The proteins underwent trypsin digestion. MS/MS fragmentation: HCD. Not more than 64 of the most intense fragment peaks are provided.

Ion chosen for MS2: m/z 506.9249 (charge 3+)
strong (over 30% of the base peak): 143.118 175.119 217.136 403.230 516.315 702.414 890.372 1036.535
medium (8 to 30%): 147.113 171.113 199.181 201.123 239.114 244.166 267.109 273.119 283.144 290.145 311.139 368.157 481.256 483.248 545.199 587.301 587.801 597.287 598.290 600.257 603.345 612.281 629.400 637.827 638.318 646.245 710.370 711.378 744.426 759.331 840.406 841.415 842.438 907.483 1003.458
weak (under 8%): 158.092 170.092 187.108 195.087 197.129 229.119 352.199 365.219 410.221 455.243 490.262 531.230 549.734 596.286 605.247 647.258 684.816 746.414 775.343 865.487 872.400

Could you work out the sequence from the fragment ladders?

The neutral mass calculated from the precursor m/z 506.9249 and charge 3+ is 1517.753 Da.

The y ions, taken from the C-terminus, build up from water plus a proton (19.018):
y1 175.119: +156.101 = R
y2 290.145: +115.026 = D
y3 403.230: +113.085 = L/I
y4 516.315: +113.085 = L/I
y5 629.400: +113.085 = L/I
y6 744.426: +115.026 = D
y7 907.483: +163.057 = Y
y8 1036.535: +129.052 = E
The gap from the last y ion to the whole peptide (MH+) is 482.23, which corresponds to an unread stretch

The b ions, taken from the N-terminus, build up from a proton (1.007):
b? 612.281: +611.274 = an unread stretch
b? 775.343: +163.062 = Y
b? 890.372: +115.029 = D
b? 1003.458: +113.086 = L/I

Reading, N- to C-terminus: {482.23}EYDLLLDR (unresolved stretches are given as masses). L is written for L/I.

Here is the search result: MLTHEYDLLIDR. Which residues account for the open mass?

MLTH accounts for the 482.23 gap (calc. 482.231).
Calculated mass 1517.755 Da; observed 1517.753 Da.

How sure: very strong
Fragment ions: 403.230 -> y3, 516.315 -> y4, 175.119 -> y1, 890.372 -> b7, 217.136 -> a2, 1036.535 -> y8, 629.400 -> y5, 239.114 -> internal-TH, 290.145 -> y2, 907.483 -> y7, 612.281 -> b5, 545.199 -> internal-HEYD, 368.157 -> internal-THE, 267.109 -> internal-HE, 637.827 -> y10(2+), 744.426 -> y6, 273.119 -> y2-NH3, 1003.458 -> b8, 587.301 -> y9(2+), 201.123 -> internal-DL-CO, 158.092 -> y1-NH3, 229.119 -> internal-DL, 352.199 -> internal-LTH, 775.343 -> b6